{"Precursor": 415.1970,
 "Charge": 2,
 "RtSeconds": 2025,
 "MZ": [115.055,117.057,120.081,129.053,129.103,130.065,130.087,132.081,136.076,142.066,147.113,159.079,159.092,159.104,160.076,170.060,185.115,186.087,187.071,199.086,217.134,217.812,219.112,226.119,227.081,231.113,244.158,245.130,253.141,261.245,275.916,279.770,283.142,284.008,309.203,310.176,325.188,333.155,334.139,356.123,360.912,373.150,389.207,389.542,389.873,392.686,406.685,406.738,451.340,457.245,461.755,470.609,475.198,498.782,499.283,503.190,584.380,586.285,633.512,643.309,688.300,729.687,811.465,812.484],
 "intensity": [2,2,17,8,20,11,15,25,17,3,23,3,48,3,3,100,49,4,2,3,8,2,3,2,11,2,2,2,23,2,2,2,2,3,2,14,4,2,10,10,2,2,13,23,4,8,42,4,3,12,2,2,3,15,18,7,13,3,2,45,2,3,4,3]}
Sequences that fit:
#1 WGQ(+0.98)FYK (confidence 0.99)
Modifications: deamidation on Q3 | Explained intensity: 41% | Protein: LIM/homeobox protein Lhx4 (LHX4, Q969G2) | Protein's organism: Homo sapiens | Observed mass: 828.379 Da
Ions assigned: imm F = 120.081, y1-H2O = 129.103, y1-NH3 = 130.087, imm Y = 136.076, y1 = 147.113, imm W = 159.092, y2 = 310.176, int. GQ(+0.98)F = 334.139, b3-NH3 = 356.123, b3 = 373.150, p-NH3++ = 406.685, y3 = 457.245, b4-NH3 = 503.190, y4 = 586.285, y5 = 643.309

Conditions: The sample under study is from Homo sapiens. The protease here was trypsin. The experiment used HCD for fragmentation.